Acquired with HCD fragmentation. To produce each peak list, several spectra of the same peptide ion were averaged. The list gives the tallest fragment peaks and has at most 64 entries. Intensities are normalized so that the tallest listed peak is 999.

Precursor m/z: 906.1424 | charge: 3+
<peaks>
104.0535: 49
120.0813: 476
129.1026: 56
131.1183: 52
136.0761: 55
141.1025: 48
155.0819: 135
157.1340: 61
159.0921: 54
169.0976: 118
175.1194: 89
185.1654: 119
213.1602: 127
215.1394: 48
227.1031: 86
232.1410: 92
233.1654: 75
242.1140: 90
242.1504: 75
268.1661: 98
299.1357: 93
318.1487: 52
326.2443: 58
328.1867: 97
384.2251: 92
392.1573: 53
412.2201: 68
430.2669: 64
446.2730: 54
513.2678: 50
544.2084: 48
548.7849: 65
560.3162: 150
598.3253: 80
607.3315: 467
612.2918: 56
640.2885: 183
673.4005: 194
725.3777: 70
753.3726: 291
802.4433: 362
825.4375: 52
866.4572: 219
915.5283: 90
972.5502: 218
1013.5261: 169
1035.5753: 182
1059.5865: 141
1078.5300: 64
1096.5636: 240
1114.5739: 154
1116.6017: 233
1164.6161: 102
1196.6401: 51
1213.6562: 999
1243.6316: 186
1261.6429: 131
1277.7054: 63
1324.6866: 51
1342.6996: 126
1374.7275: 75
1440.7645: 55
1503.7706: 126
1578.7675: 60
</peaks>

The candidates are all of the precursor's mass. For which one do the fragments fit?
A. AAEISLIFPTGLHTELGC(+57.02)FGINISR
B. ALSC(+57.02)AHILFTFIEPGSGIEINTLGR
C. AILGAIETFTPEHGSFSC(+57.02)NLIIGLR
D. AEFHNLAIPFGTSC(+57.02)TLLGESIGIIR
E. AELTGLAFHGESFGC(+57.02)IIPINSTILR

B, ALSC(+57.02)AHILFTFIEPGSGIEINTLGR. Compare the matched b and y ions: 4 for A, 21 for B, 3 for C, 3 for D and 1 for E.

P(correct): 0.99
Peak identities:
- 1213.6562: y12
- 120.0813: Imm-F
- 607.3315: y12²⁺
- 802.4433: y7
- 753.3726: b7
- 1096.5636: b10-H2O
- 1116.6017: y11
- 866.4572: b8
- 972.5502: y9
- 673.4005: y6
- 1243.6316: b11-H2O
- 640.2885: b6
- 1013.5261: b9
- 1114.5739: b10
- 560.3162: y5
- 1059.5865: y10
- 155.0819: int(PG)
- 1261.6429: b11
- 1342.6996: y13
- 1503.7706: b13
- 299.1357: int(PGSG)
- 232.1410: y2
- 915.5283: y8
- 242.1140: int(PGS)
- 175.1194: y1
- 227.1031: int(EP)
- 598.3253: y12-H2O²⁺
- 1374.7275: b12
- 725.3777: a7
- 412.2201: int(PGSGI)
- 548.7849: b10-H2O²⁺
- 157.1340: a2
- 612.2918: a6
- 446.2730: y4
- 1324.6866: y13-H2O
- 1196.6401: y12-NH3
- 215.1394: int(TL)